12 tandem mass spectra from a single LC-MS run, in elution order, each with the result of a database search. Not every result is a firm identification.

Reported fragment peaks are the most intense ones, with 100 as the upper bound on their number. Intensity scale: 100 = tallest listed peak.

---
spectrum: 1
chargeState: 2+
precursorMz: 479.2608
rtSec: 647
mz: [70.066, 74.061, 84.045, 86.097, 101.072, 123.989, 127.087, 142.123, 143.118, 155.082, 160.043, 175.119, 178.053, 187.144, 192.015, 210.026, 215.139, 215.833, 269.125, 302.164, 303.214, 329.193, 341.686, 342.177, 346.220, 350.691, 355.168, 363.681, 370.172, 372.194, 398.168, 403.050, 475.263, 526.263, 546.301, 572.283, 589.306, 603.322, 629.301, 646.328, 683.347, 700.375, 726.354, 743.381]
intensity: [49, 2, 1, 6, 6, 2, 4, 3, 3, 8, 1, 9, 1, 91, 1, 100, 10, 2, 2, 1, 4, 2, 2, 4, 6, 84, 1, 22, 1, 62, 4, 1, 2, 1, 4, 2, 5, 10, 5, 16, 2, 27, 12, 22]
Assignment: TIPGNEK[+43.0058]R (90%)
Matched peaks: imm P at 70.066; a1 at 74.061; imm E-H2O at 84.045; imm L/I at 86.097; internal PG-CO at 127.087; internal PG at 155.082; y1 at 175.119; a2 at 187.144; b2 at 215.139; internal PGN at 269.125; y2-NH3 at 329.193; y2 at 346.220; y6-NH3(2+) at 363.681; y6(2+) at 372.194; internal PGNE at 398.168; y3 at 475.263; y4-NH3 at 572.283; y4 at 589.306; y5-NH3 at 629.301; y5 at 646.328; y6-NH3 at 726.354; y6 at 743.381

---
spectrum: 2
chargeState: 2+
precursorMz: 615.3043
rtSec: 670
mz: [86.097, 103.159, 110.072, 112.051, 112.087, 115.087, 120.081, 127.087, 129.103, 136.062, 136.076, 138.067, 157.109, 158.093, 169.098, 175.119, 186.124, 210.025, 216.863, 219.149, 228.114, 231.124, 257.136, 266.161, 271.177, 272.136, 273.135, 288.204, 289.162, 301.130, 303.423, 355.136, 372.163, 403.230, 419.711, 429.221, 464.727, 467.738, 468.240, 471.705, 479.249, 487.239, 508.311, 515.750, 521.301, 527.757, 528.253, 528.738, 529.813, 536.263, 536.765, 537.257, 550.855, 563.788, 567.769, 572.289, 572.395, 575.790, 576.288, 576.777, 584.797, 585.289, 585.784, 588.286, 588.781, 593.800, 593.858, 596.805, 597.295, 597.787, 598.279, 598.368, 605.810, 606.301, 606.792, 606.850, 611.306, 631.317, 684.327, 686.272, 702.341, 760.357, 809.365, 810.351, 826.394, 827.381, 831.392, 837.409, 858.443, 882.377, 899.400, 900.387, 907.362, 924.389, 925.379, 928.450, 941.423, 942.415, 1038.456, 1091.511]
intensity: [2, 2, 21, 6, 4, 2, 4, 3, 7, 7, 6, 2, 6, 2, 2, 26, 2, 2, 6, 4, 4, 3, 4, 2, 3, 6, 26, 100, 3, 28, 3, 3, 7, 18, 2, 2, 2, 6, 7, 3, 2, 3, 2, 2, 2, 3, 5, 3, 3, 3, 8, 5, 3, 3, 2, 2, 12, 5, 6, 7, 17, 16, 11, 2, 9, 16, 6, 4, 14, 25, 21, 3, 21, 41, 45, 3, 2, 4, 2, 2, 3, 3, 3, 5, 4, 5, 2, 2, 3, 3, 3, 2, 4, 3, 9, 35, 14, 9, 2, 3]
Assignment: [+43.0058]-GRDRSPDDLR (65%)
Matched peaks: imm L/I at 86.097; imm R-NH3 at 112.087; y1-H2O at 157.109; y1-NH3 at 158.093; y1 at 175.119; b2 at 257.136; y2-NH3 at 271.177; internal RD at 272.136; y2 at 288.204; b3-NH3 at 355.136; b3 at 372.163; y3 at 403.230; b8(2+) at 471.705; y8(2+) at 487.239; precursor-H2O(2+) at 606.301; precursor-NH3(2+) at 606.792; y6-H2O at 684.327; y6 at 702.341; b7-H2O at 809.365; b7-NH3 at 810.351; b7 at 827.381; y7 at 858.443; b8-H2O at 924.389; b8-NH3 at 925.379; b9-NH3 at 1038.456

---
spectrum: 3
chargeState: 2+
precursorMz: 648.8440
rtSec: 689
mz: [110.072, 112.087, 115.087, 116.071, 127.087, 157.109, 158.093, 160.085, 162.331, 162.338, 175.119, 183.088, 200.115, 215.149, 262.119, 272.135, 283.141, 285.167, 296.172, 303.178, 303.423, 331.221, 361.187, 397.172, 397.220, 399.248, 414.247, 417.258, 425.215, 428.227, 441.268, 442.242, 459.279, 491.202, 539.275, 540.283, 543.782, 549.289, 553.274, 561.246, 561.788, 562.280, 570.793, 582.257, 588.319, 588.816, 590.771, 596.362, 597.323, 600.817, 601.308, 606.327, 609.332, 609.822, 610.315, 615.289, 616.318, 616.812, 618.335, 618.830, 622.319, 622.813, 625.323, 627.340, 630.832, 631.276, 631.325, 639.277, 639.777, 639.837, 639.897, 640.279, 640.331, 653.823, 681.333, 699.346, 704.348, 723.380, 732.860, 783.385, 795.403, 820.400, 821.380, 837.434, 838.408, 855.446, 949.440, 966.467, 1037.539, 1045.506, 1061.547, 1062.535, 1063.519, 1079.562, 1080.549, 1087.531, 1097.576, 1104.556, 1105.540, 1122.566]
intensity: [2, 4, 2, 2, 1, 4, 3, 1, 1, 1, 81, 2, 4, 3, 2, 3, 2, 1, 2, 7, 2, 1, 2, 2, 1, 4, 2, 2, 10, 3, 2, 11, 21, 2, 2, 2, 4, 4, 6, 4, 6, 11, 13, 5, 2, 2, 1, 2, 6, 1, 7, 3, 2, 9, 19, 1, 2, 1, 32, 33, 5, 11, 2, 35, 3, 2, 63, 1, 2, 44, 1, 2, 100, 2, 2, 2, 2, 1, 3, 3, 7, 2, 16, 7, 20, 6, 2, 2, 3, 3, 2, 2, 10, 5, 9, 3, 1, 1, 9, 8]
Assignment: [+43.0058]-RIEPSPDQRR (80%)
Matched peaks: imm R-NH3 at 112.087; y1-H2O at 157.109; y1-NH3 at 158.093; y1 at 175.119; b1 at 200.115; internal QR at 285.167; b2-NH3 at 296.172; y2 at 331.221; internal PSPD at 397.172; a3 at 414.247; b3-NH3 at 425.215; y7(2+) at 428.227; y3-H2O at 441.268; b3 at 442.242; y3 at 459.279; y9-H2O(2+) at 540.283; y9(2+) at 549.289; b9-NH3(2+) at 553.274; b9(2+) at 561.788; precursor-H2O(2+) at 639.837; precursor-NH3(2+) at 640.331; internal PSPDQR at 681.333; b6 at 723.380; b7-H2O at 820.400; b7-NH3 at 821.380; y7-H2O at 837.434; b7 at 838.408; y7 at 855.446; b8-NH3 at 949.440; b8 at 966.467; y9-H2O at 1079.562; y9-NH3 at 1080.549; y9 at 1097.576; b9-H2O at 1104.556; b9-NH3 at 1105.540; b9 at 1122.566

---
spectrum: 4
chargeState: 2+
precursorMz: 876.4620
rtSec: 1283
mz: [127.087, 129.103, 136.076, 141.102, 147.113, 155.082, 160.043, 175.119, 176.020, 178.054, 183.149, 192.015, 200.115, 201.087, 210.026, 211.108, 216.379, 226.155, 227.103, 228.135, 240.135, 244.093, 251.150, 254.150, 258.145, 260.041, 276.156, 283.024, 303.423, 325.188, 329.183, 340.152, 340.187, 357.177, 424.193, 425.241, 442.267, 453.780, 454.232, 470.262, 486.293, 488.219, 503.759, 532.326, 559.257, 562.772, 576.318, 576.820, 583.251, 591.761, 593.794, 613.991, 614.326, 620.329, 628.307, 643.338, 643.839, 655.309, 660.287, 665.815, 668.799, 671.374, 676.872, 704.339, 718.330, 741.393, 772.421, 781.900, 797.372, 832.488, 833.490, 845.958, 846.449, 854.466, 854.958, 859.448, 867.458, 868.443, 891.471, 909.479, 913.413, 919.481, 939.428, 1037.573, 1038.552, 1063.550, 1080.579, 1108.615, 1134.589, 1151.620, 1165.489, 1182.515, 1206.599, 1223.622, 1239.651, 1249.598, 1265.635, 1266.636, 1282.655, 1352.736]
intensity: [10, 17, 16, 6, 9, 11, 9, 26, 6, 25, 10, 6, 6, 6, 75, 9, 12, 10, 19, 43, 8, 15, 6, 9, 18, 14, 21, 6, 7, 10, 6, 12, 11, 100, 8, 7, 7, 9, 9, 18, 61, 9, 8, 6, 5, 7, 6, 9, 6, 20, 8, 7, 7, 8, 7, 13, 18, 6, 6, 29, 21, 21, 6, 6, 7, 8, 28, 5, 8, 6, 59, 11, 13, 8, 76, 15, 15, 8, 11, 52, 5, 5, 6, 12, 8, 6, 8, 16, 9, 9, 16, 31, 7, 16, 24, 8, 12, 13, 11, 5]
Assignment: LNEIMAK[+43.0058]HTGQPIEK (90%)
Matched peaks: y1-H2O at 129.103; y1 at 147.113; b2-NH3 at 211.108; b2 at 228.135; y2-H2O at 258.145; y2 at 276.156; a3 at 329.183; b3-NH3 at 340.152; internal PIE at 340.187; b3 at 357.177; internal HTGQ at 424.193; a4 at 442.267; b4 at 470.262; y4 at 486.293; internal NEIM at 488.219; y10(2+) at 576.318; b6-NH3 at 655.309; y6 at 671.374; y7 at 772.421; precursor-H2O(2+) at 867.458; y8-H2O at 891.471; y8 at 909.479; y9 at 1080.579; y10-NH3 at 1134.589; y10 at 1151.620; b11-NH3 at 1249.598; y11-NH3 at 1265.635; b11 at 1266.636; y11 at 1282.655

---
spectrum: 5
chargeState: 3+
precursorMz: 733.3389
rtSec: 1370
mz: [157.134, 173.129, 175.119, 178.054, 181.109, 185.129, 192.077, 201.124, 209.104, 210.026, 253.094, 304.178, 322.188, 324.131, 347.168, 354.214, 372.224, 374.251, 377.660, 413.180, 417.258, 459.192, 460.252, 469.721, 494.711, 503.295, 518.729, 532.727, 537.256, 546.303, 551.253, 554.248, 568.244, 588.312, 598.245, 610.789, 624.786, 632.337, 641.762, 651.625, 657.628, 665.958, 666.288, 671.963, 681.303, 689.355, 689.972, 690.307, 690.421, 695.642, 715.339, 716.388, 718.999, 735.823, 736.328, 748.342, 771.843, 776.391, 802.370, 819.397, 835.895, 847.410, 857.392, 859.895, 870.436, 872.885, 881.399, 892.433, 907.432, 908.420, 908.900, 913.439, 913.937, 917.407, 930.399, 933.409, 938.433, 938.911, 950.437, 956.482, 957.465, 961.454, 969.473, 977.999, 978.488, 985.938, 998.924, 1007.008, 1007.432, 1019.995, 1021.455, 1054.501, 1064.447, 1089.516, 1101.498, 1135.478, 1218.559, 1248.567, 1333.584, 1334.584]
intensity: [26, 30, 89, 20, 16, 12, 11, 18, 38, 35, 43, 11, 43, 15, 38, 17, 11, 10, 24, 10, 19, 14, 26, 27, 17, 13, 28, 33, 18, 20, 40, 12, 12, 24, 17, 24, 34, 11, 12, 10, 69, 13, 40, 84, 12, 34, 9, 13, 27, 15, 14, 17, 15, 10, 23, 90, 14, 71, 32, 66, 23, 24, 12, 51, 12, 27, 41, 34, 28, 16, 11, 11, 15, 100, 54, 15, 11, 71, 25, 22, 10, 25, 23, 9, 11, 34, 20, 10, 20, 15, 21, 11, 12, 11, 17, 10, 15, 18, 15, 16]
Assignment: unidentified

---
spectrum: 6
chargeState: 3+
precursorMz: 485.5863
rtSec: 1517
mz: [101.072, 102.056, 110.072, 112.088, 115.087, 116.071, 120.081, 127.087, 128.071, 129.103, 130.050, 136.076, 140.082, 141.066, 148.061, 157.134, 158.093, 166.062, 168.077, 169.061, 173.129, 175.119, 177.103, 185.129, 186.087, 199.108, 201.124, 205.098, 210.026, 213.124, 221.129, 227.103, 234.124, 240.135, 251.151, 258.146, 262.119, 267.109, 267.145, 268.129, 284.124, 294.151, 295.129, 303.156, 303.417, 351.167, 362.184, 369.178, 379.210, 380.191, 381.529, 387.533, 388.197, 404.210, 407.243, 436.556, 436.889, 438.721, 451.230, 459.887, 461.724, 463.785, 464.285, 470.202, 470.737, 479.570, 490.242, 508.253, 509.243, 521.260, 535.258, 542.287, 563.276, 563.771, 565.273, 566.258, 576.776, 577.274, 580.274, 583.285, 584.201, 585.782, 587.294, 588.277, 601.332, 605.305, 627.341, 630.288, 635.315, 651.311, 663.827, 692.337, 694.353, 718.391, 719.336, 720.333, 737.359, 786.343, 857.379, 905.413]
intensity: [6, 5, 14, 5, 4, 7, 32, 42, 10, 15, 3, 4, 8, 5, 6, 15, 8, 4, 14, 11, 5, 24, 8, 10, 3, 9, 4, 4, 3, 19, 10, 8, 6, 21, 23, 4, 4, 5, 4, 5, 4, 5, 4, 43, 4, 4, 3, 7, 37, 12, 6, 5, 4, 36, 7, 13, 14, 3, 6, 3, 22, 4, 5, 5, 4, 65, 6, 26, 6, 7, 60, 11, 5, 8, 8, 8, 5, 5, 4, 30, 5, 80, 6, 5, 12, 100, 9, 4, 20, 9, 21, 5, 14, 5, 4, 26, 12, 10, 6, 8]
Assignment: none found

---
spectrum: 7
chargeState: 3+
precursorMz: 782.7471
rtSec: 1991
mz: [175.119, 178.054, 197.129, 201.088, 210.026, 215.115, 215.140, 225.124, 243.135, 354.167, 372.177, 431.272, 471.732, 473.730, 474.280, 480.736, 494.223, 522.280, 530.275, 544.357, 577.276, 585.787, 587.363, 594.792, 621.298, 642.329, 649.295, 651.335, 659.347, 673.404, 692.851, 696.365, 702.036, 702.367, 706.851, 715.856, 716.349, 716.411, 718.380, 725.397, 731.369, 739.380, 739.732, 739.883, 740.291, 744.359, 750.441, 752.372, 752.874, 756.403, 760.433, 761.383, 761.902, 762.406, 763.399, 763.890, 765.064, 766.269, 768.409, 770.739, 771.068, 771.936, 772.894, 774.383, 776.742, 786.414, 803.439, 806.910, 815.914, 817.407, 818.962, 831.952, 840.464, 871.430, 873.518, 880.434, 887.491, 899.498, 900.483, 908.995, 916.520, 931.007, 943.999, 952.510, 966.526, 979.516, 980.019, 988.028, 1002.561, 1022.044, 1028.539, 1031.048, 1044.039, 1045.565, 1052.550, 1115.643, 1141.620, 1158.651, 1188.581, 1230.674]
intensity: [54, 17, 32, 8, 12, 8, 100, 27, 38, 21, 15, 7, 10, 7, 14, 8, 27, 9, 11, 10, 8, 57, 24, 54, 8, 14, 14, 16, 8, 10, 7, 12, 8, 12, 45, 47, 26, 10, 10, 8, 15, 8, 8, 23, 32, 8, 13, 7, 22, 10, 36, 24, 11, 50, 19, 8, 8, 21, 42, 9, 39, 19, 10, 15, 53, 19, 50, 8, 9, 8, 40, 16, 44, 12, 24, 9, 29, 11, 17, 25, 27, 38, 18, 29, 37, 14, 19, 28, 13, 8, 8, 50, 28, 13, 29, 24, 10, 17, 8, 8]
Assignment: ELEASHHRLDLELSELQK[+43.0058]R (90%)
Matched peaks: y1 at 175.119; internal EA at 201.088; a2 at 215.140; b2-H2O at 225.124; b2 at 243.135; b3-H2O at 354.167; b3 at 372.177; b8-H2O(2+) at 471.732; y3 at 474.280; b8(2+) at 480.736; internal HRLD at 522.280; b10-H2O(2+) at 585.787; y4 at 587.363; b10(2+) at 594.792; b11-H2O(2+) at 642.329; b6-H2O at 649.295; b11(2+) at 651.335; y17(3+) at 702.036; y17(3+) 13C at 702.367; b12-H2O(2+) at 706.851; b12(2+) at 715.856; y5 at 716.411; y18(3+) at 739.732; b13-H2O(2+) at 763.399; b13-NH3(2+) at 763.890; y12(2+) at 771.936; precursor-H2O(3+) at 776.742; y6-NH3 at 786.414; y6 at 803.439; b14-H2O(2+) at 806.910; b14(2+) at 815.914; y13-NH3(2+) at 831.952; y13(2+) at 840.464; b15-H2O(2+) at 871.430; b15(2+) at 880.434; y7-NH3 at 899.498; y14-NH3(2+) at 900.483; y14(2+) at 908.995; y7 at 916.520; y15-NH3(2+) at 943.999; y15(2+) at 952.510; y16-NH3(2+) at 979.516; y16-NH3(2+) 13C at 980.019; y16(2+) at 988.028; y8-NH3 at 1028.539; y17-NH3(2+) at 1044.039; y8 at 1045.565; y17(2+) at 1052.550; y9-NH3 at 1141.620; y9 at 1158.651; b10 at 1188.581

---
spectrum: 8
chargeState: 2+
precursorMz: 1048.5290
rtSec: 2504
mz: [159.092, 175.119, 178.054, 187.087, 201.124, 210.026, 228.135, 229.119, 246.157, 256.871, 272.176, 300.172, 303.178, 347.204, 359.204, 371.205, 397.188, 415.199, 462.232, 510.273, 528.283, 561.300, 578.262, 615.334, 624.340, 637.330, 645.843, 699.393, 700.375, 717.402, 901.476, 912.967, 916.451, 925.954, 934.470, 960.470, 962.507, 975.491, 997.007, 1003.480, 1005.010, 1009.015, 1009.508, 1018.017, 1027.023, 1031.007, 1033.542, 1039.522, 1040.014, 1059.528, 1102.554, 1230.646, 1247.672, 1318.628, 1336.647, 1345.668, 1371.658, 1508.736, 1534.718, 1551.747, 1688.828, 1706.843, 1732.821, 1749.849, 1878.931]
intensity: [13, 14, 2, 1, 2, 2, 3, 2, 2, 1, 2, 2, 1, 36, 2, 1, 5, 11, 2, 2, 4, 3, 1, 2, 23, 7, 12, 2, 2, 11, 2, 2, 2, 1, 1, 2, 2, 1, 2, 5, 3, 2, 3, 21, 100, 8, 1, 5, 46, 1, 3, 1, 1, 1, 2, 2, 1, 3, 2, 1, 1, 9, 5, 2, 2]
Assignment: unidentified

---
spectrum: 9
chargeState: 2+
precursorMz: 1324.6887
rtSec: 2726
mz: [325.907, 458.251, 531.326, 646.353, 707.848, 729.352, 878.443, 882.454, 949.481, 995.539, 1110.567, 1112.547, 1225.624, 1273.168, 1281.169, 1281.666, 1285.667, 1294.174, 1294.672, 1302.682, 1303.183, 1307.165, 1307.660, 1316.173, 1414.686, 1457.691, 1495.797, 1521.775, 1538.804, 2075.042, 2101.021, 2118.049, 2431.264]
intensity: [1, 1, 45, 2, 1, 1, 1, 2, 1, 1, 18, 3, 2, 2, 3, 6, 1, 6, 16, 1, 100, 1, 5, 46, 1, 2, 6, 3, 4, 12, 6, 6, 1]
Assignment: LQNNQQRIDAAK[+43.0058]IYATMDGTVVR (35%)
Matched peaks: y5 at 531.326; y6 at 646.353; y8 at 878.443; b7 at 882.454; y9 at 949.481; b8 at 995.539; b9 at 1110.567; y10 at 1112.547; y11 at 1225.624; precursor-NH3(2+) at 1316.173; y14-NH3 at 1521.775; y14 at 1538.804; b18-NH3 at 2101.021; b18 at 2118.049

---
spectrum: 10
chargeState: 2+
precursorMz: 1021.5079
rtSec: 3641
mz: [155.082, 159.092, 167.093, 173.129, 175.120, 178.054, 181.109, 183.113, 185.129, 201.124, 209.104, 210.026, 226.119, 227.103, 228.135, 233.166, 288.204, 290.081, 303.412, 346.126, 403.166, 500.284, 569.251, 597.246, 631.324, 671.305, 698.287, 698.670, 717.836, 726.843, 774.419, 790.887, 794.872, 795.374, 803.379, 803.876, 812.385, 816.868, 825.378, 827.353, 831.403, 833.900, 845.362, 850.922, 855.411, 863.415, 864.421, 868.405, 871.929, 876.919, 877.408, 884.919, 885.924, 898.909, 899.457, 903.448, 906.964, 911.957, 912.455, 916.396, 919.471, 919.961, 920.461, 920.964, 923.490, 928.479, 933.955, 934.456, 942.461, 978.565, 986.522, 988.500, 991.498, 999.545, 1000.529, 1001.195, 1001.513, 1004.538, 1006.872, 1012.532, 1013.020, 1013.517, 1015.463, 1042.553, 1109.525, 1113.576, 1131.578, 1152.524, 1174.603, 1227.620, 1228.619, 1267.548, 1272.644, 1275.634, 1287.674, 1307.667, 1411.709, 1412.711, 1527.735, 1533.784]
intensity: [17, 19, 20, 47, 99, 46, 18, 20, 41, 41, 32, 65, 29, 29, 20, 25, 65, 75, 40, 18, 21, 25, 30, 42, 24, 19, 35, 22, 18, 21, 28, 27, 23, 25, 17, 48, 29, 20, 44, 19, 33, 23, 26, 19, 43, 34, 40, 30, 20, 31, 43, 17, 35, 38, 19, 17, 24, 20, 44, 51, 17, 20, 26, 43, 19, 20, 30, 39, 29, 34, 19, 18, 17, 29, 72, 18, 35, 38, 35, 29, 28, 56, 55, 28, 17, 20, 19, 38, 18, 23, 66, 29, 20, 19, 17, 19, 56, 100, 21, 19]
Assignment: LAVTEDPSPWIAEMPDLR isolated at M+2 (80%)
Matched peaks: imm W at 159.092; y1 at 175.120; b2 at 185.129; y2 at 288.204; y4 at 500.284; y5 at 631.324; y7 at 831.403; y10 at 1227.620; y10 13C at 1228.619; y12 at 1411.709; y12 13C at 1412.711

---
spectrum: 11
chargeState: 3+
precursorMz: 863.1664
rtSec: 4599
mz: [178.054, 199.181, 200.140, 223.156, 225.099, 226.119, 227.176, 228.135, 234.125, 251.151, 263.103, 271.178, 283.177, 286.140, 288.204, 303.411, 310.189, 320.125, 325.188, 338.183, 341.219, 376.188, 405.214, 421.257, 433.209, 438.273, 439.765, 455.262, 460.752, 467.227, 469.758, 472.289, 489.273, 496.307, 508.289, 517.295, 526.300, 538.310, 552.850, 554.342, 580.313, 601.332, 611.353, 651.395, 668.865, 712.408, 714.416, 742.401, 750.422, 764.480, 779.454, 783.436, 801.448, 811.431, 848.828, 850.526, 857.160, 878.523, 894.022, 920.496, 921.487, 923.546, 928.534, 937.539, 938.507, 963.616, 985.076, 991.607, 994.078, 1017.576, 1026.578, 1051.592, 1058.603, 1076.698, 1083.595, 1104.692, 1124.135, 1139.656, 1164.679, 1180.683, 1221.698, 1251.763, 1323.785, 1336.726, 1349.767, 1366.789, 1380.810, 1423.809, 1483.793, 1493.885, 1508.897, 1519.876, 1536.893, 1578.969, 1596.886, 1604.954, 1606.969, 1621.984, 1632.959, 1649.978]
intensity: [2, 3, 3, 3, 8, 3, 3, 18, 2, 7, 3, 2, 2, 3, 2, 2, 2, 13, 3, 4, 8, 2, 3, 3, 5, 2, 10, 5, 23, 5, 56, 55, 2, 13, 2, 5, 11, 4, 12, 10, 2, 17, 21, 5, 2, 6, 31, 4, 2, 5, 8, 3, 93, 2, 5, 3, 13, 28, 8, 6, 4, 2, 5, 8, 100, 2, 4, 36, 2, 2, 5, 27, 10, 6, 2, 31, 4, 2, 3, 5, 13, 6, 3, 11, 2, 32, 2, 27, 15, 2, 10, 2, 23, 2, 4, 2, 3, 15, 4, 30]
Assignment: [+43.0058]-AILGRPQVLIFDGLIHSLEPSLR (70%)
Matched peaks: internal IL-CO at 199.181; a2 at 200.140; internal IH-CO at 223.156; internal HS at 225.099; internal PQ at 226.119; internal IL at 227.176; b2 at 228.135; internal IH at 251.151; internal FD at 263.103; y2-NH3 at 271.178; internal DGL at 286.140; y2 at 288.204; internal FDG at 320.125; internal PQV at 325.188; internal IHS at 338.183; b3 at 341.219; internal IFD at 376.188; internal GLIH at 421.257; internal IFDG at 433.209; internal PQVL at 438.273; b8(2+) at 439.765; y4-NH3 at 455.262; y8-H2O(2+) at 460.752; internal HSLE at 467.227; y8(2+) at 469.758; y4 at 472.289; internal LIFD at 489.273; b9(2+) at 496.307; y9-H2O(2+) at 517.295; y9(2+) at 526.300; b10(2+) at 552.850; b5 at 554.342; y5 at 601.332; y11(2+) at 611.353; b6 at 651.395; y12(2+) at 668.865; b13(2+) at 712.408; y6 at 714.416; y13(2+) at 742.401; b7 at 779.454; y7-H2O at 783.436; y7 at 801.448; a8 at 850.526; precursor-H2O(3+) at 857.160; b8 at 878.523; b16(2+) at 894.022; y8-H2O at 920.496; y8-NH3 at 921.487; b17-H2O(2+) at 928.534; b17(2+) at 937.539; y8 at 938.507; a9 at 963.616; b18-H2O(2+) at 985.076; b9 at 991.607; b18(2+) at 994.078; y18(2+) at 1017.576; y9 at 1051.592; b19(2+) at 1058.603; a10 at 1076.698; b10 at 1104.692; y20(2+) at 1124.135; y10 at 1164.679; y21(2+) at 1180.683; y11 at 1221.698; b11 at 1251.763; y12 at 1336.726; b12-NH3 at 1349.767; b12 at 1366.789; b13 at 1423.809; y13 at 1483.793; a14 at 1508.897; b14-NH3 at 1519.876; b14 at 1536.893; y14 at 1596.886; a15 at 1621.984; b15-NH3 at 1632.959; b15 at 1649.978

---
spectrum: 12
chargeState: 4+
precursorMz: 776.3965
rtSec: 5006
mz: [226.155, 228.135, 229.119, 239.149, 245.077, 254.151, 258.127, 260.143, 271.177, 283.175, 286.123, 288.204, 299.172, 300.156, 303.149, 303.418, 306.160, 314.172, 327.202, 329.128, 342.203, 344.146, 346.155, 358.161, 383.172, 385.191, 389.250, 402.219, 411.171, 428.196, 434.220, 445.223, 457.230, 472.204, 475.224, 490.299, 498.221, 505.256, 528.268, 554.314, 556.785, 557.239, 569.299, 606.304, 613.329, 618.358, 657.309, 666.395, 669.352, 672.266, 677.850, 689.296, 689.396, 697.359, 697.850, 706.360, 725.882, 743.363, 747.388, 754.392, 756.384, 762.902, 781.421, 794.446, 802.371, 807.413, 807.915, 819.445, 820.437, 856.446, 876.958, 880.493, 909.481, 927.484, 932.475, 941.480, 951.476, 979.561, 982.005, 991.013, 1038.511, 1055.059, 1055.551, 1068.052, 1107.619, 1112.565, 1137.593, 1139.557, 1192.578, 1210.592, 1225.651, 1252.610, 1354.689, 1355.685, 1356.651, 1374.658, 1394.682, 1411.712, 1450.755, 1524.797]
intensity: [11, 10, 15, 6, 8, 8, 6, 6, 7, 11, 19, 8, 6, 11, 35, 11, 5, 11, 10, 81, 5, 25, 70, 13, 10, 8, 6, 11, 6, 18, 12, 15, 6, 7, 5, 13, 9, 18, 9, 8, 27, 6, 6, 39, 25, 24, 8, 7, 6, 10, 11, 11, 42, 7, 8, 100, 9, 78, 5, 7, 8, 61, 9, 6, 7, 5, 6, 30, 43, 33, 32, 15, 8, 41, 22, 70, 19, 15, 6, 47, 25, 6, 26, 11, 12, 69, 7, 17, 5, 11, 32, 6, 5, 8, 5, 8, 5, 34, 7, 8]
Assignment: VVDPERAIVQVEDYLYATSMMAQTTLR isolated at M+3 (99%)
Matched peaks: y2-NH3 at 271.177; y2 at 288.204; b3 at 314.172; y3 at 389.250; y4 at 490.299; b10(2+) at 554.314; y5 at 618.358; y6 at 689.396; b13(2+) at 725.882; b14(2+) at 807.413; b14(2+) 13C at 807.915; y7 at 820.437; b8 at 880.493; y8 at 951.476; b9 at 979.561; y9 at 1038.511; b10 at 1107.619; y10 at 1139.557; y11-H2O at 1192.578; y11 at 1210.592; b13 at 1450.755

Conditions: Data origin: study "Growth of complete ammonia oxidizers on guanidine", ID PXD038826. The sample was prepared from Candidatus Nitrospira inopinata. The peptides result from digestion with trypsin. Run on Q Exactive HF, fragmented with HCD.